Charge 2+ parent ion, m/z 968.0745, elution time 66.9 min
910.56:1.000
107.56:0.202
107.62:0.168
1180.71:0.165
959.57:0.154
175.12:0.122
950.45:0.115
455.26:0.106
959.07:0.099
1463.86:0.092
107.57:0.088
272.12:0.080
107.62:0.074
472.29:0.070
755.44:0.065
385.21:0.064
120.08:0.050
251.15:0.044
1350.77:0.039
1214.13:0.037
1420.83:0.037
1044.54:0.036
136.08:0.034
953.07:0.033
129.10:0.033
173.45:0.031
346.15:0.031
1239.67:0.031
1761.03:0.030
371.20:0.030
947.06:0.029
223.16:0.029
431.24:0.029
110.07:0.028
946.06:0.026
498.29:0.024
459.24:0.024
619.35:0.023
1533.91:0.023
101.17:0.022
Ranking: {"DGVIITRPLSNAILPSIR": "99%"}
Error: +1.6 ppm
Share of listed intensity explained: 64%
Bonds covered: 9 of 17
Protein match: branched-chain-amino-acid transaminase (dat, A0AA86DXV7)
Location: 190-207
Observed mass: 1934.134 Da
Peak assignments:
- 910.56: y17^2
- 1180.71: y11
- 959.57: precursor-NH3^2
- 175.12: y1
- 455.26: y4-NH3
- 959.07: precursor-H2O^2
- 1463.86: b14
- 272.12: b3
- 472.29: y4
- 755.44: b7
- 385.21: b4
- 1350.77: b13
- 1420.83: y13-NH3
- 1761.03: b17
- 498.29: b5
- 619.35: b12^2
- 1533.91: y14-NH3

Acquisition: Species listed for the study: Sulfurospirillum multivorans and Sulfurospirillum cavolei NBRC 109482. Sample details: material: cells; extract: crude extract, short SDS gel cleanup. Proteolysis was carried out with trypsin. Acquisition: HCD on Orbitrap Fusion.